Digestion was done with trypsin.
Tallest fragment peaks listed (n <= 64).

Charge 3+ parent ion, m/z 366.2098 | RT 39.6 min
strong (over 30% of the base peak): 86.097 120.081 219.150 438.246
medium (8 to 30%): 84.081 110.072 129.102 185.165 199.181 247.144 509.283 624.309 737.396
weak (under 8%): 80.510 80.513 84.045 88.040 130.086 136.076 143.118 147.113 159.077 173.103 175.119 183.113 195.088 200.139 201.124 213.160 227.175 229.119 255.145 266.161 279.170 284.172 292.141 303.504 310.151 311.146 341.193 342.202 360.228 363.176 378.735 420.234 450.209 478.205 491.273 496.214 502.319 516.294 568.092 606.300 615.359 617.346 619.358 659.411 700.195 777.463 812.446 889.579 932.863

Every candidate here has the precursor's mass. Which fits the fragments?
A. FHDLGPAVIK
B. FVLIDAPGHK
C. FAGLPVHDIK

It is B, FVLIDAPGHK. b and y ions that find a matching peak: 1 for A, 10 for B and 1 for C.

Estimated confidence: 99%
Marked peaks: 147.113 = y1 +K, 284.172 = y2 +H, 341.193 = y3 +G, 438.246 = y4 +P, 509.283 = y5 +A, 255.145 = y5²⁺, 624.309 = y6 +D, 737.396 = y7 +I, 247.144 = b2 +FV, 360.228 = b3 +L, 129.102 = y1-H2O, 130.086 = y1-NH3, 266.161 = y2-H2O, 420.234 = y4-H2O, 606.300 = y6-H2O, 219.150 = a2, 185.165 = internal VL-CO, 195.088 = internal GH, 199.181 = internal LI-CO, 201.124 = internal ID-CO, 213.160 = internal VL, 227.175 = internal LI, 229.119 = internal ID, 292.141 = internal PGH, 342.202 = internal LID, 363.176 = internal APGH, 84.081 = immonium K-NH3, 86.097 = immonium L/I, 88.040 = immonium D, 110.072 = immonium H, 120.081 = immonium F